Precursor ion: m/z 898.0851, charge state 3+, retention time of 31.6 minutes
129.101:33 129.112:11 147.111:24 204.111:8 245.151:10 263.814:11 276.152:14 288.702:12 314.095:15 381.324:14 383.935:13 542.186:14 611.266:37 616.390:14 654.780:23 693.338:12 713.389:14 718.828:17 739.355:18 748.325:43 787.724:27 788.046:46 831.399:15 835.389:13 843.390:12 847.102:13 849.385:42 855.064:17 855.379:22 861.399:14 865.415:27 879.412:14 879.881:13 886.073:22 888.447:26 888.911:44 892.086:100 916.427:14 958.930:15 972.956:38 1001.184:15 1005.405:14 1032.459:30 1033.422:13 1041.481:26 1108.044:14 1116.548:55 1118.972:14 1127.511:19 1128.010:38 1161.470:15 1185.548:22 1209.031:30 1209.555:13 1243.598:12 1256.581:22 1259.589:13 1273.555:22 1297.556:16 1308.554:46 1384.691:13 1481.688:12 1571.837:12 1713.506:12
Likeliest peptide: ESDEPFRPVQAKFEFHHGDYEK, 99%
Formula: C122H170N32O38
Calculated monoisotopic mass: 2691.2354 Da
Bonds covered: 13 of 21
Precursor neutral mass: 2691.233 Da
Residues the ladder does not order: S2-E4, P5-R7, P8-Q10, F15-H16, G18-D19
Peak identities: 129.101 [y1-H2O], 129.112 [imm. R], 147.111 [y1], 276.152 [y2], 314.095 [b3-H2O], 611.266 [y5], 654.780 [y10++], 718.828 [y11++], 748.325 [y6], 855.064 [y21+++], 892.086 [p-H2O+++], 916.427 [y15++], 972.956 [b16++], 1032.459 [y8], 1041.481 [b17++], 1108.044 [y18-NH3++], 1116.548 [y18++], 1127.511 [b19++], 1128.010 [b19++ isotope], 1161.470 [y9], 1185.548 [b10], 1209.031 [b20++], 1256.581 [b11], 1273.555 [b21++], 1308.554 [y10], 1384.691 [b12]

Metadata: The sample: run type: standard. MS2 fragmentation method: HCD. The sample consists of synthetic peptides.